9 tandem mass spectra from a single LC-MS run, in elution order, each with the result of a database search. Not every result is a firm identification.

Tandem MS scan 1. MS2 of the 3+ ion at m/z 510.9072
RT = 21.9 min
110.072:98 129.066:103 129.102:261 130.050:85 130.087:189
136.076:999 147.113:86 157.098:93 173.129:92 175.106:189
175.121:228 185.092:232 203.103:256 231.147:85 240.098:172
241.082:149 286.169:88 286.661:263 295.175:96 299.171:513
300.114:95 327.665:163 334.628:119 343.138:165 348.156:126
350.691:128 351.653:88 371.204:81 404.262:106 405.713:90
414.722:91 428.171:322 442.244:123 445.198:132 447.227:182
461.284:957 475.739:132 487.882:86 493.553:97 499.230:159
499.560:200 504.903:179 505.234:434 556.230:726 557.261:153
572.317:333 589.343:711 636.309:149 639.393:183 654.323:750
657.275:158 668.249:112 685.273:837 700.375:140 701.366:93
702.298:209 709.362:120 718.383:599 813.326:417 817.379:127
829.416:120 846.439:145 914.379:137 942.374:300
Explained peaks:
175.12 y(1) +R
404.26 y(3) +TK
461.28 y(4) +G
231.15 y(4)++
589.34 y(5) +Q
295.18 y(5)++
718.38 y(6) +E
846.44 y(7) +Q
300.11 b(2) +C(pyrocam)R
428.17 b(3) +Q
556.23 b(4) +Q
685.27 b(5) +E
343.14 b(5)++
813.33 b(6) +Q
942.37 b(7) +E
572.32 y(5)-NH3
286.17 y(5)-H2O++
286.66 y(5)-NH3++
700.38 y(6)-H2O
350.69 y(6)-H2O++
829.42 y(7)-NH3
414.72 y(7)-H2O++
668.25 b(5)-NH3
334.63 b(5)-NH3++
657.28 a(5)
914.38 a(7)
504.90 p-H2O+++
505.23 p-NH3+++
Proposed sequence: C(pyrocam)RQQEQEQGTKR [favoured]

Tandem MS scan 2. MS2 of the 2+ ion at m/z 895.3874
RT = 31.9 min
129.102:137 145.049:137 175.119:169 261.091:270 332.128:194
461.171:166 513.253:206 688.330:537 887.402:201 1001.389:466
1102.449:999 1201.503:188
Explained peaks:
175.12 y(1) +R
513.25 y(4) +SNH
1001.39 y(10)
1102.45 y(11) +T
1201.50 y(12) +V
261.09 b(2) +ME
332.13 b(3) +A
461.17 b(4) +E
688.33 b(6) +KV
Proposed sequence: MEAEKVTGSDGGN(deam)SNHR [probable]
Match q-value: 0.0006

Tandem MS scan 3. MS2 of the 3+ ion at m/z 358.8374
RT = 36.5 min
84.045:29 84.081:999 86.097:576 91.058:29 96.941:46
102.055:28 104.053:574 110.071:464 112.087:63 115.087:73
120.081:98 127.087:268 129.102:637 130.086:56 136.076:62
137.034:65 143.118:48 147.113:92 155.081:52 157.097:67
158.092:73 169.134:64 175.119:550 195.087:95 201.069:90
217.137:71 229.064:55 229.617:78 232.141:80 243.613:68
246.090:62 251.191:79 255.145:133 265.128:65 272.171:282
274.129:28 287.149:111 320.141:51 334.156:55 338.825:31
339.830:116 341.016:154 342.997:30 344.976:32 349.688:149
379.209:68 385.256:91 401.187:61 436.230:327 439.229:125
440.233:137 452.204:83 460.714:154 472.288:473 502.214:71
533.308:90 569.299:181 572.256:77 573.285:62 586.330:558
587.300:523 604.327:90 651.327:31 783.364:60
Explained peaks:
175.12 y(1) +R
232.14 y(2) +G
379.21 y(3) +F
436.23 y(4) +G
573.29 y(5) +H
287.15 y(5)++
783.36 y(7) +GH(ox)
460.71 y(8)++ +H
339.83 y(9)+++ +P
155.08 b(2) +GP
502.21 b(5) +HGH(ox)
320.14 b(6)++ +H
158.09 y(1)-NH3
452.20 y(8)-NH3++
274.13 b(3)-H2O
127.09 a(2)
110.07 Imm-H
112.09 Imm-R-NH3
120.08 Imm-F
Proposed sequence: GPHGH(ox)HGFGR [favoured]

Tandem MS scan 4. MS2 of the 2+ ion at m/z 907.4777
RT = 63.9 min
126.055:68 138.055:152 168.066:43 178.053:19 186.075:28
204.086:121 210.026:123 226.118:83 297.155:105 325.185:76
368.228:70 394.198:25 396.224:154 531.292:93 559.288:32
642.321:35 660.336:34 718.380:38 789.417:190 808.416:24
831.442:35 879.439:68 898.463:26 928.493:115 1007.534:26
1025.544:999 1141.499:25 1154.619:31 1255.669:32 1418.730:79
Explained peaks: none made
Proposed sequence: no reliable match

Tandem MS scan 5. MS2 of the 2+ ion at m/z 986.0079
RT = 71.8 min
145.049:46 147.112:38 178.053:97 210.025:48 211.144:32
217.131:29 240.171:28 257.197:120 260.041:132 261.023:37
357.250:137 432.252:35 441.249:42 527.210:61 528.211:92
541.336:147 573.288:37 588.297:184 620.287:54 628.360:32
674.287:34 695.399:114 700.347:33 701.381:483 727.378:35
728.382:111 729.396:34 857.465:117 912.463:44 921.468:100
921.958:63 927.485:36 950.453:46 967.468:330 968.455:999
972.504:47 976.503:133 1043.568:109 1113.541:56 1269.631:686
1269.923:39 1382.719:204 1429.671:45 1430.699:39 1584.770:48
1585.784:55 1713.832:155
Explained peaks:
147.11 y(1) +K
357.25 y(3) +PI
541.34 y(5) +PS
628.36 y(6) +S
857.47 y(8) +QT
972.50 y(9) +D
1269.63 y(12) +PEA
1382.72 y(13) +L
1584.77 y(15) +SD
1713.83 y(16) +E
921.47 y(17)++ +K
257.20 b(2) +KK
588.30 b(5) +ESD
701.38 b(6) +L
927.49 b(8) +PE
1113.54 b(10) +AD
1429.67 b(13) +QTS
912.46 b(17)++
240.17 b(2)-NH3
976.50 p-H2O++
211.14 int. LP
1585.78 y(15) isotope
Proposed sequence: KKESDLPEADQTSPSPIK selected as M+1 [secure]
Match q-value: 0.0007
Source protein: Translocating chain-associated membrane protein (TRAM, Q9U1L3)
Organism: Drosophila melanogaster

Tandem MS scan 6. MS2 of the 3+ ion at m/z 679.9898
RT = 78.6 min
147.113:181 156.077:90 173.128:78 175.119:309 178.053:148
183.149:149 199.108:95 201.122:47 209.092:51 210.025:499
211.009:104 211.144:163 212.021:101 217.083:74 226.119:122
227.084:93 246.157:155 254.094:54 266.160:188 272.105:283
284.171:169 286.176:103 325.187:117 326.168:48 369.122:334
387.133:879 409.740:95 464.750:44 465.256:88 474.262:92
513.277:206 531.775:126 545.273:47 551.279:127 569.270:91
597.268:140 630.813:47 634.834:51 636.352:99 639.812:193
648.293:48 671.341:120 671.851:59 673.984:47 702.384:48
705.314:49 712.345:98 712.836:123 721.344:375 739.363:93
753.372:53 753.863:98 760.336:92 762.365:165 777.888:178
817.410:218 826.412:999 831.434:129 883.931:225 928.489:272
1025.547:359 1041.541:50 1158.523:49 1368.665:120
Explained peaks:
147.11 y(1) +K
284.17 y(2) +H
409.74 y(6)++
474.26 y(7)++ +E
531.78 y(8)++ +D
639.81 y(10)++ +TD
721.34 y(11)++ +Y
777.89 y(12)++ +L
826.41 y(13)++ +P
551.28 y(13)+++
883.93 y(14)++ +D
272.11 b(2) +C(pyrocam)K
387.13 b(3) +D
597.27 b(5) +PL
760.34 b(6) +Y
266.16 y(2)-H2O
465.26 y(7)-H2O++
630.81 y(10)-H2O++
712.35 y(11)-H2O++
712.84 y(11)-NH3++
817.41 y(13)-H2O++
254.09 b(2)-H2O
369.12 b(3)-H2O
569.27 a(5)
673.98 p-H2O+++
183.15 int. PL-CO
211.14 int. PL
217.08 int. TD
326.17 int. DPL
Proposed sequence: C(pyrocam)KDPLYTDDEHRQIHK [favoured]

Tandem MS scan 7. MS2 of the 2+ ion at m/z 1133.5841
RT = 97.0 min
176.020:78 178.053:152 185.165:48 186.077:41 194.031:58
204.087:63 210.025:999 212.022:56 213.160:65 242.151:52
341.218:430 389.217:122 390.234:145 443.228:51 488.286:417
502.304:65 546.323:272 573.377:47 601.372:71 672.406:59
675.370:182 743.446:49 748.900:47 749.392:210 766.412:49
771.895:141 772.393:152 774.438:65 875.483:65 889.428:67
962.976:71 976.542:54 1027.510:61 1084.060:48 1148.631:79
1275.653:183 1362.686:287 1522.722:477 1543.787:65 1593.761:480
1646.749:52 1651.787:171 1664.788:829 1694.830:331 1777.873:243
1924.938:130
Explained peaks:
390.23 y(3) +KDK
546.32 y(5) +GV
675.37 y(6) +E
774.44 y(7) +V
875.48 y(8) +T
976.54 y(9) +T
1275.65 y(12) +GNQ
1362.69 y(13) +S
1522.72 y(14) +C(cam)
1593.76 y(15) +A
1664.79 y(16) +A
1777.87 y(17) +I
1924.94 y(18) +F
962.98 y(18)++
213.16 b(2) +VL
341.22 b(3) +Q
488.29 b(4) +F
601.37 b(5) +I
672.41 b(6) +A
743.45 b(7) +A
185.17 a(2)
573.38 a(5)
242.15 int. LQ
389.22 int. LQF
502.30 int. LQFI
Proposed sequence: VLQFIAAC(cam)SGNQTTVEGVKDK selected as M+1 [secure]
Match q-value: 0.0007

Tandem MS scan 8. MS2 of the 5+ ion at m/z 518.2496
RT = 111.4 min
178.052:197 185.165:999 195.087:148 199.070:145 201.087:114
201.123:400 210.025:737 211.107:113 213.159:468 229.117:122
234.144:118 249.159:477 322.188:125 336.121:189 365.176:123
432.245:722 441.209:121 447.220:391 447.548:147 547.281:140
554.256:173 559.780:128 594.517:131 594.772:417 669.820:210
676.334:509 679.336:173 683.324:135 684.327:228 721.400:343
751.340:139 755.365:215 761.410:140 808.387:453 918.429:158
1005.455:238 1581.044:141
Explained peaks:
234.14 y(2) +SK
432.25 y(4) +PT
684.33 y(6) +HD
755.37 y(7) +A
918.43 y(8) +Y
1005.46 y(9) +S
559.78 y(10)++ +I
213.16 b(2) +VL
185.17 a(2)
336.12 int. YGD
Proposed sequence: VLYGDLHNN(deam)GHTFISYAHDPTSK [favoured] or VLYGDLHN(deam)NGHTFISYAHDPTSK [outside chance]
Source protein: Phenoloxidase 2 (PPO2, Q9V521)
Organism: Drosophila melanogaster

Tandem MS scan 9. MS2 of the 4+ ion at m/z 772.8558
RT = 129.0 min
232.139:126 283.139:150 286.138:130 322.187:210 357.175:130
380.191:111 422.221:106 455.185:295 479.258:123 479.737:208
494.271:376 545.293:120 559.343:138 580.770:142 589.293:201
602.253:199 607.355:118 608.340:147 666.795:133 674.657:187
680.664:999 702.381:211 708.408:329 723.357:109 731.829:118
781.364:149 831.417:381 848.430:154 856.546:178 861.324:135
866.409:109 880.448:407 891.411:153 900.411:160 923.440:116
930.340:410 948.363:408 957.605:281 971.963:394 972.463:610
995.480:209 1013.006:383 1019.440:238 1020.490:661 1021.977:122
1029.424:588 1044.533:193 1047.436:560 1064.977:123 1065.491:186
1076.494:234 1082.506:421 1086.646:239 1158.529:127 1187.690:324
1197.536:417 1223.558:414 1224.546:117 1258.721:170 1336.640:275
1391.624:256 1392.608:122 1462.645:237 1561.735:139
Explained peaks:
232.14 y(2) +GR
494.27 y(4) +YV
607.36 y(5) +I
708.41 y(6) +T
880.45 y(8) +GD
995.48 y(9) +D
1082.51 y(10) +S
1197.54 y(11) +D
1391.62 y(13) +GH
1462.65 y(14) +A
731.83 y(14)++
1561.74 y(15) +V
781.36 y(15)++
866.41 y(17)++ +AV
923.44 y(18)++ +N
971.96 y(19)++ +P
1020.49 y(20)++ +P
680.66 y(20)+++
455.19 b(3) +WMH
602.25 b(4) +F
861.32 b(7) +SN(deam)G
948.36 b(8) +S
1047.44 b(9) +V
1065.49 y(10)-NH3
1029.42 b(9)-H2O
1019.44 a(9)
283.14 int. PNA
380.19 int. PPNA
479.26 int. PPNAV
972.46 y(19)++ isotope
Proposed sequence: WMHFSN(deam)GSVPPNAVVAGHDSDGDTIYVGR selected as M+2 [probable]
Source protein: LP03183p (CG32633-RA, D9PTS0)
Organism: Drosophila melanogaster

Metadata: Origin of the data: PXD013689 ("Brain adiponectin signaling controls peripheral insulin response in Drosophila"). The sample is from Drosophila melanogaster. Anti-Myc µMACS immunoprecipitation from whole larval lysate, SDS elution, trypsin digestion, nanoLC-MS/MS on EASY-nLC 1000 with Q Exactive Plus; Mascot/Proline identification, spectral-count quantification with an edgeR negative-binomial test. Sample conditions: material: whole larvae lysate; extract: anti-Myc immunoprecipitation. Protein cleavage by trypsin.